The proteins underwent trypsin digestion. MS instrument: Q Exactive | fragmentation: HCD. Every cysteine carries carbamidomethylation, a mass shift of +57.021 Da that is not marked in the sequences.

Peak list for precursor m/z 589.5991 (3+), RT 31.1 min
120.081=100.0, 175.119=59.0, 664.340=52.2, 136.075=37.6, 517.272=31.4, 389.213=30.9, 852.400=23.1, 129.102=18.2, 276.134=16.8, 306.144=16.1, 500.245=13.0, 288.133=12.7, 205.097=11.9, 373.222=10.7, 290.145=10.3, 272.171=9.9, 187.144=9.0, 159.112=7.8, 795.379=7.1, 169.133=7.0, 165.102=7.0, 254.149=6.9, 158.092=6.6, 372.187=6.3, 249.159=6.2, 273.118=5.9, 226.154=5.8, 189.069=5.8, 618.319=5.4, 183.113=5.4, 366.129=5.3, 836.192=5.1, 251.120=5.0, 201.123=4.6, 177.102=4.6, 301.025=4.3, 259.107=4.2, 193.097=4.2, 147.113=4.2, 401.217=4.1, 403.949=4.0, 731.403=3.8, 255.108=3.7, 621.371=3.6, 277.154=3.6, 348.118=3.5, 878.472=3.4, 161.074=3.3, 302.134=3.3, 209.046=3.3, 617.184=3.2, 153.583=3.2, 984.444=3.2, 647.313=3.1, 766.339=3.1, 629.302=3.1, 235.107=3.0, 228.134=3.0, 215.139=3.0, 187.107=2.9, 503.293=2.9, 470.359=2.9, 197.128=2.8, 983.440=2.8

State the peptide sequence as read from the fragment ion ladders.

Given a precursor m/z of 589.5991 and a charge of 3+, the neutral mass equals 1765.775 Da.

y ladder (C-terminus first), start = water + proton (19.018):
y1 175.119: +156.101 = R
y2 290.145: +115.026 = D
y3 389.213: +99.068 = V
y4 517.272: +128.059 = Q
y5 664.340: +147.068 = F
y6 795.379: +131.039 = M
y7 852.400: +57.021 = G
y8 983.440: +131.040 = M
From the last y ion to the whole peptide (MH+): 783.34 = an unread stretch

b series from the N-terminal end, starting value H+ (1.007):
b2 205.097: +204.090 = a gap that may be F + G (this step gives no order)
b3 306.144: +101.047 = T

From b 306.144, y 983.440 and the neutral mass: 478.21 = an unread stretch

That gives <gap 204.090>T<gap 478.21>MGMFQVDR; these steps do not settle the rest.

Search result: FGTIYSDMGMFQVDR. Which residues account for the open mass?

Gap 204.090 -> FG (204.090)
Gap 478.21 -> IYSD (478.206)
Calculated mass 1765.780 Da; observed 1765.775 Da.

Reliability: 0.99
Annotation: y(1) +R = 175.119, y(2) +D = 290.145, y(3) +V = 389.213, y(4) +Q = 517.272, y(5) +F = 664.340, y(6) +M = 795.379, y(7) +G = 852.400, y(8) +M = 983.440, b(2) +FG = 205.097, b(3) +T = 306.144, y(1)-NH3 = 158.092, y(2)-NH3 = 273.118, y(3)-NH3 = 372.187, y(4)-NH3 = 500.245, y(5)-NH3 = 647.313, b(3)-H2O = 288.133, b(4)-H2O = 401.217, b(7)-H2O = 766.339, a(2) = 177.102, internal MG-CO = 161.074, internal TI-CO = 187.144, internal MG = 189.069, internal TI-H2O = 197.128, internal TI = 215.139, internal QV = 228.134, internal IY-CO = 249.159, internal FQ = 276.134, internal IY = 277.154, internal YSD-H2O = 348.118, internal YSD = 366.129, imm F = 120.081, imm Y = 136.075, y(8) M+1 = 984.444